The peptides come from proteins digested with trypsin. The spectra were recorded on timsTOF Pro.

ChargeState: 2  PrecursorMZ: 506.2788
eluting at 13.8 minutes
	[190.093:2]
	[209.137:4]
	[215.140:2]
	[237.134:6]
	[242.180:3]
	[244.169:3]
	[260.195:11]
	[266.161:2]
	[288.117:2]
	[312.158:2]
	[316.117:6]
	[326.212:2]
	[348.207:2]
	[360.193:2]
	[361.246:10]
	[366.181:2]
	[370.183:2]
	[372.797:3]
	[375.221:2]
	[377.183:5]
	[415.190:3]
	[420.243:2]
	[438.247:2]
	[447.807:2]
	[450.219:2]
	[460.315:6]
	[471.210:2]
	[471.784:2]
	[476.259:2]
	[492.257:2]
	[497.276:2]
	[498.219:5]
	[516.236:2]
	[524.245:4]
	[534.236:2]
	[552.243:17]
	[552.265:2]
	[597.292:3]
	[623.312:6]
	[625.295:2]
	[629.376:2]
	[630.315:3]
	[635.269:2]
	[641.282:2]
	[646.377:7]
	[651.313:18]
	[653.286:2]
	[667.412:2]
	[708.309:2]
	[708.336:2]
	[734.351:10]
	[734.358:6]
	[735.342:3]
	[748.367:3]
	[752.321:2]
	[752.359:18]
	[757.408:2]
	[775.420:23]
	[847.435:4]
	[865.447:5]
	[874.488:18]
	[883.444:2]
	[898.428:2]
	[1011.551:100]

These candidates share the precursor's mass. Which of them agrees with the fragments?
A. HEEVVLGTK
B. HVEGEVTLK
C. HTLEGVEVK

Choice B, HVEGEVTLK. A count of matched b and y ions gives 2 for A, 12 for B and 4 for C.

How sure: 99%
Fragment assignments: 260.195 is y2+; 361.246 is y3+; 460.315 is y4+; 646.377 is y6+; 775.420 is y7+; 874.488 is y8+; 237.134 is b2+; 366.181 is b3+; 552.243 is b5+; 651.313 is b6+; 752.359 is b7+; 865.447 is b8+; 757.408 is y7-H2O+; 534.236 is b5-H2O+; 734.351 is b7-H2O+; 847.435 is b8-H2O+; 209.137 is a2+; 524.245 is a5+; 497.276 is parent-H2O++; 1011.551 is parent+; 215.140 is int. TL; 316.117 is int. EGE